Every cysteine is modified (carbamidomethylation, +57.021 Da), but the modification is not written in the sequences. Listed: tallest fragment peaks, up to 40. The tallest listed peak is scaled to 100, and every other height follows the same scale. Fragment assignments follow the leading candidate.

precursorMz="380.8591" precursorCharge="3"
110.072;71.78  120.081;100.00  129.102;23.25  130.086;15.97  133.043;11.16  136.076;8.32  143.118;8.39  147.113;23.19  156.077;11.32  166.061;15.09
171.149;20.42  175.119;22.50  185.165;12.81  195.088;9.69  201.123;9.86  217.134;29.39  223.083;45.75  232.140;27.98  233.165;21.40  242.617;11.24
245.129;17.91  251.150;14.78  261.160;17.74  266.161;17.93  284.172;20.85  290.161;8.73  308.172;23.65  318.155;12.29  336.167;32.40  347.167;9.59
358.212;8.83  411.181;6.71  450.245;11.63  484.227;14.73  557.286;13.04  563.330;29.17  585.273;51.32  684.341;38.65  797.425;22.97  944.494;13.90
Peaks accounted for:
  147.113 y1+
  284.172 y2+
  557.286 y4+
  166.061 b1+
  223.083 b2+
  336.167 b3+
  129.102 y1-H2O+
  130.086 y1-NH3+
  266.161 y2-H2O+
  318.155 b3-H2O+
  195.088 a2+
  308.172 a3+
  233.165 internal LF-CO
  251.150 internal IH
  261.160 internal LF
  411.181 internal CIH
  110.072 immonium H
  120.081 immonium F
  133.043 immonium C(cam)
Proposed sequence: (+27.99)-HGLFTCIHK (70%)
Precursor neutral mass: 1139.555 Da

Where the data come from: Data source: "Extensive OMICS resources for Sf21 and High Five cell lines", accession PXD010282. Species in the dataset: Spodoptera frugiperda and Trichoplusia ni. Recorded for this sample: strain: Sf21; material: cells; extract: tryptic peptides, high pH reversed-phase prefractionated; method: MaxQuant Andromeda peak list, HCD FTMS. Protein digestion was performed with trypsin. Peaks come from MaxQuant's processed lists, in which most multiply charged fragments are given as 1+.